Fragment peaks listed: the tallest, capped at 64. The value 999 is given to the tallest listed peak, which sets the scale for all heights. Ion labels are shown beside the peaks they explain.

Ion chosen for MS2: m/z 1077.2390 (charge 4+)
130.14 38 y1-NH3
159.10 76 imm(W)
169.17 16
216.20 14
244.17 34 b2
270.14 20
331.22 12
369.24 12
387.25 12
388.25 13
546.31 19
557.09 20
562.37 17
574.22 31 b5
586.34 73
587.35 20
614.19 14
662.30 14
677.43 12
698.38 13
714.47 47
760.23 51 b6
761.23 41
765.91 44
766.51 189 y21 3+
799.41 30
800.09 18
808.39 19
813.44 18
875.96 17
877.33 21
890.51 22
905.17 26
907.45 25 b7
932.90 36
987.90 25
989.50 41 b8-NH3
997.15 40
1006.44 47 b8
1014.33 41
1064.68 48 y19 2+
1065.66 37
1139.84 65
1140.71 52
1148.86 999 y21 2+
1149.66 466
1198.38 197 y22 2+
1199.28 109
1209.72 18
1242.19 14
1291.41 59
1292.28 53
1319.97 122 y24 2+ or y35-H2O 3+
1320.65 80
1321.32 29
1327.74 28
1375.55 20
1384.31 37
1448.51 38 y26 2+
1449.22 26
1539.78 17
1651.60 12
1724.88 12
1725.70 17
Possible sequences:
1. NESGWWFVSTSEEQGWVPATYLEAQNGTRDDSDINTSK selected as M+1	60%
2. NESGWWFVSTSEEQGWVPATYLEAQN[+0.9840]GTRDDSDINTSK	25%
Protein match: SH3 and PX domain-containing protein 2A (SH3PXD2A, Q5TCZ1)

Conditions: Sample organism: Homo sapiens. NP-40 lysis, pre-clearing, GFP-Trap nanobody pull-down, on-bead trypsin/LysC digestion, C18 StageTip desalting; nanoLC (50 cm C18, 100 min gradient) on Orbitrap Fusion, Orbitrap MS1 at 120,000, HCD MS2 in ion trap. The sample: strain: MDA-MB-231; material: cell lysate; treatment: plated on fibrillar type I collagen; time: 90 min on collagen; extract: anti-GFP immunoprecipitation (GFP-Trap), on-bead digest. Protease: trypsin. MS instrument: Orbitrap Fusion | fragmentation: HCD. Fragment masses are of low resolution, good to about 0.5 m/z.